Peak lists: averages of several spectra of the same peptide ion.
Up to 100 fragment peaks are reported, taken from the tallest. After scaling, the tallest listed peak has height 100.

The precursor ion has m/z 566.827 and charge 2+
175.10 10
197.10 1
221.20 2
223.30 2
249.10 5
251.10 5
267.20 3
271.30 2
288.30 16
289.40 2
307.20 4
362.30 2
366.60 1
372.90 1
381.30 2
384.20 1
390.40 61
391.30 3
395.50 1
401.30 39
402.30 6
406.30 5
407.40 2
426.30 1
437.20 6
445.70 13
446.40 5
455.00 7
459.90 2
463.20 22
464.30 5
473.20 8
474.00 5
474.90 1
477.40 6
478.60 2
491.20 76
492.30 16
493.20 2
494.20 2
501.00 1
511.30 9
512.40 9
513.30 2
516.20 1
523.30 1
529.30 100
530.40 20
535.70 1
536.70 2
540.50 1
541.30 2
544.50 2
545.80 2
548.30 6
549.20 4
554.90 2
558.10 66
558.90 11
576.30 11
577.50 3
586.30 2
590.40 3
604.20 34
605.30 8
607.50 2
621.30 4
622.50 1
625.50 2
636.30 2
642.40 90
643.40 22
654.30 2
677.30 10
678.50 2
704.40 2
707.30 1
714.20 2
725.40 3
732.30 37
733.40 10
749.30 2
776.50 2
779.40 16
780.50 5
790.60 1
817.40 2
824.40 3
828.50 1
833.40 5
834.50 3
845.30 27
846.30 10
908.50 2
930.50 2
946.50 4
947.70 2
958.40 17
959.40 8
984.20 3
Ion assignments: y(1)+ +R at 175.10; y(2)+ +L at 288.30; y(3)+ +L at 401.30; y(4)+ +Q at 529.30; y(5)+ +L at 642.40; y(6)+ +H at 779.40; y(6)++ at 390.40; b(4)+ at 491.20; b(5)+ +L at 604.20; b(6)+ +Q at 732.30; b(7)+ +L at 845.30; b(8)+ +L at 958.40; y(7)-H2O++ at 445.70; b(4)-H2O+ at 473.20; a(4)+ at 463.20; a(5)+ at 576.30; a(7)+ at 817.40; y(8)++ or y(4)-H2O+ at 511.30; prec-H2O++ at 558.10; y(3)+ isotope at 402.30; b(4)+ isotope at 492.30; y(4)+ isotope at 530.40; b(5)+ isotope at 605.30; y(5)+ isotope at 643.40; b(6)+ isotope at 733.40; y(6)+ isotope at 780.50; b(7)+ isotope at 846.30; b(8)+ isotope at 959.40
Peptide: Q(-17.03)LEHLQLLR - 99%
Mods: cyclisation to pyroglutamate on Q1; Molecular formula: C51H85N15O14

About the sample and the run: The sample comes from Rattus norvegicus. Fragmentation was carried out by CID. Fragment m/z values are accurate only to about 0.5.